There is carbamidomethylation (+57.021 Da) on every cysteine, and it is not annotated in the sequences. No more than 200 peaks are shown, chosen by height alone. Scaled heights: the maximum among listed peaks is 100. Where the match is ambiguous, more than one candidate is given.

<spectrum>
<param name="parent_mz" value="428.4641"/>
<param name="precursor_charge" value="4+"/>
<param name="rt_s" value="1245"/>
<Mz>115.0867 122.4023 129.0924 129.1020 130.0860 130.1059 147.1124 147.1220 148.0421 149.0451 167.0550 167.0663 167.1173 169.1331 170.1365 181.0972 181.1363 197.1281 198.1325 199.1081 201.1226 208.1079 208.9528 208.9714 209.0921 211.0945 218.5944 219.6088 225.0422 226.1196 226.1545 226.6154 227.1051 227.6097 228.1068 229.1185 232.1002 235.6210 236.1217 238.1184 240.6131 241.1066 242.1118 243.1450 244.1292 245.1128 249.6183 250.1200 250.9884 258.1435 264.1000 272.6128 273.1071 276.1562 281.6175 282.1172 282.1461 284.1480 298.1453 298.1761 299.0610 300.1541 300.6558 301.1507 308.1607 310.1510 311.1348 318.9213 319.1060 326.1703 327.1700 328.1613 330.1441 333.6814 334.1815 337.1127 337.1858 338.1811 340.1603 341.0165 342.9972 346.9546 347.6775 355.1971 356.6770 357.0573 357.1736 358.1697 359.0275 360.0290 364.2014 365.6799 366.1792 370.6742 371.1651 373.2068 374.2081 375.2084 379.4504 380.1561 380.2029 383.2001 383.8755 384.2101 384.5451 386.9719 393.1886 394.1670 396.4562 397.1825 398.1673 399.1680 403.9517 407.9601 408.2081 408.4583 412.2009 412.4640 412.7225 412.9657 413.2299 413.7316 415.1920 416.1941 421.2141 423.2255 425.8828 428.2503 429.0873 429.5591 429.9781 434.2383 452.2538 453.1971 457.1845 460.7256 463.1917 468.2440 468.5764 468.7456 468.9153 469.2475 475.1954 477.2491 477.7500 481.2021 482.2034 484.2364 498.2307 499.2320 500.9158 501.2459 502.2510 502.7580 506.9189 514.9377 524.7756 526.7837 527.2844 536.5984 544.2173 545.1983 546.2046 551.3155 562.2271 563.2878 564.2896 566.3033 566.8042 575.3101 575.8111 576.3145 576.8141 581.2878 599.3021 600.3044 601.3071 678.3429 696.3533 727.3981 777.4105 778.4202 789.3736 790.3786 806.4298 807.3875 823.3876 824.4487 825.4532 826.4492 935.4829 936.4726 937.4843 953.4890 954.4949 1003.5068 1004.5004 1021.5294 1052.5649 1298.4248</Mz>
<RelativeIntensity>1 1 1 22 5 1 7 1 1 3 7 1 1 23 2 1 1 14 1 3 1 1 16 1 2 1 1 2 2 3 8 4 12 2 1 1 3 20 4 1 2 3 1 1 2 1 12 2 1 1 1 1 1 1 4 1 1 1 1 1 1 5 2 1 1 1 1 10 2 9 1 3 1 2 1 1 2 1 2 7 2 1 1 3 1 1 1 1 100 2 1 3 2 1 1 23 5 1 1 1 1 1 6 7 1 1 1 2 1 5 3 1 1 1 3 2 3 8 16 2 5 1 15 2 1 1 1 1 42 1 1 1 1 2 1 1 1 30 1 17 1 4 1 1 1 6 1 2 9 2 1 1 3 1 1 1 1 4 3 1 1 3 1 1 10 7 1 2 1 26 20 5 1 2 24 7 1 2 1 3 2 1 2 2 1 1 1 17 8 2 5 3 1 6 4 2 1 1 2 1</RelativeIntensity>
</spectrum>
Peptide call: DKNGM[Oxidation]PVEPKPEPEK - 99%
Modified residues: oxidation on M5
Share of listed intensity explained: 55%
Neutral mass: 1709.827 Da
Order not fixed by the main ion series: D1-K2
Matched peaks: 129.1020 is y1-18 | 130.0860 is y1-17 | 130.1059 is y1-18 13C | 147.1124 is y1 | 169.1331 is int. PV-28 | 170.1365 is int. PV-28 13C | 197.1281 is int. PV | 198.1325 is int. PV 13C | 201.1226 is int. VE-28 | 226.1196 is b2-18 | 226.1545 is int. PK | 227.1051 is b2-17 | 228.1068 is b2-17 13C | 229.1185 is int. VE | 243.1450 is int. KN | 244.1292 is b2 | 258.1435 is y2-18 | 272.6128 is b5-18(2+) | 273.1071 is b5-17(2+) | 276.1562 is y2 | 281.6175 is b5(2+) | 282.1172 is b5(2+) 13C | 300.1541 is y5(2+) | 300.6558 is y5(2+) 13C | 308.1607 is int. PVE-18 | 319.1060 is int. NGM[Oxidation] | 326.1703 is int. PVE | 330.1441 is b6(2+) | 340.1603 is b3-18 | 355.1971 is y3-18 | 358.1697 is b3 | 364.2014 is y6(2+) | 370.6742 is b7-18(2+) | 371.1651 is b7-17(2+) | 373.2068 is y3 | 374.2081 is y3 13C | 375.2084 is y3 13C2 | 383.8755 is y10(3+) | 384.2101 is y10(3+) 13C | 384.5451 is y10(3+) 13C2 | 397.1825 is b4-18 | 398.1673 is b4-17 | 399.1680 is b4-17 13C | 412.4640 is p-64(4+) | 415.1920 is b4 | 416.1941 is b4 13C | 423.2255 is int. PVEP | 453.1971 is int. PEPE | 468.2440 is y8-18(2+) | 468.7456 is y8-18(2+) 13C | 469.2475 is y8-18(2+) 13C2 | 477.2491 is y8(2+) | 477.7500 is y8(2+) 13C | 484.2364 is y4-18 | 498.2307 is b5-64 | 499.2320 is b5-64 13C | 502.2510 is y4 | 526.7837 is y9(2+) | 527.2844 is y9(2+) 13C | 544.2173 is b5-18 | 545.1983 is b5-17 | 546.2046 is b5-17 13C | 551.3155 is int. PVEPK | 562.2271 is b5 | 566.3033 is y10-18(2+) | 566.8042 is y10-18(2+) 13C | 575.3101 is y10(2+) | 575.8111 is y10(2+) 13C | 576.3145 is y10(2+) 13C2 | 576.8141 is y10(2+) 13C3 | 581.2878 is y5-18 | 599.3021 is y5 | 600.3044 is y5 13C | 601.3071 is y5 13C2 | 678.3429 is int. PKPEPE | 727.3981 is y6 | 823.3876 is b8-64 | 824.4487 is y7 | 825.4532 is y7 13C | 826.4492 is y7 13C2 | 935.4829 is y8-18 | 936.4726 is y8-17 | 937.4843 is y8-17 13C | 953.4890 is y8 | 954.4949 is y8 13C | 1052.5649 is y9

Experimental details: The material is from Homo sapiens. Peptides were generated by digestion with trypsin. For these spectra the fragmentation method was HCD.